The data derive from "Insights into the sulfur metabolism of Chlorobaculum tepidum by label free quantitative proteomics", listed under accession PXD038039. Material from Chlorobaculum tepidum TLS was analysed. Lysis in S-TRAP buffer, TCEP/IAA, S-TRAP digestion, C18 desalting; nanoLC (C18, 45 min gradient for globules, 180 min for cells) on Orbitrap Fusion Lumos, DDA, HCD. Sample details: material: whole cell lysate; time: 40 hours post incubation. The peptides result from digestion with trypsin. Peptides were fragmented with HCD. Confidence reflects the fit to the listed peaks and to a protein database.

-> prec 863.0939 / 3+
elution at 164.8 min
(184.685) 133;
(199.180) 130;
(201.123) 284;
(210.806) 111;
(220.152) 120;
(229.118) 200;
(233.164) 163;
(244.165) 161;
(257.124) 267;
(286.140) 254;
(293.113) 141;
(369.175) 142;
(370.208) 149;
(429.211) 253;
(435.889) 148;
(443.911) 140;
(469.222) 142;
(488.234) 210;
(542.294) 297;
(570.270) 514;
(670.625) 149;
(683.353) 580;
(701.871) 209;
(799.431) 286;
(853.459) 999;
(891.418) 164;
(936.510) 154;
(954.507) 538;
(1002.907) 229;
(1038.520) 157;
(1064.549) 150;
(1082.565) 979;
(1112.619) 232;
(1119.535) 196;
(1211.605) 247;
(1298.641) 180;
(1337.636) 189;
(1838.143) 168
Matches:
1. TAQQLYEGIDLGSEGATGLITYMR (confident, 99%)
Modified residues: none | Elemental formula: C112H179N29O39S | Explained intensity: 67% | Bond coverage: 12 of 23 | Protein match: DNA topoisomerase 1 (topA, Q8KGB3) | Precursor neutral mass: 2586.260 Da | Residues whose order the peaks leave open: T1-Q4, Y6-G8, I9-D10, L11-G12, G15-A16, G18-L19, Y22-R24
Fragment annotation: [(201.123, "internal ID-CO"), (229.118, "internal ID"), (257.124, "internal QQ"), (286.140, "internal GID"), (293.113, "internal YE"), (370.208, "internal QQL"), (429.211, "b4"), (469.222, "y3"), (542.294, "b5"), (570.270, "y4"), (683.353, "y5"), (853.459, "y7"), (891.418, "b8"), (954.507, "y8"), (1064.549, "y10-H2O"), (1082.565, "y10"), (1119.535, "b10"), (1211.605, "y11"), (1298.641, "y12")]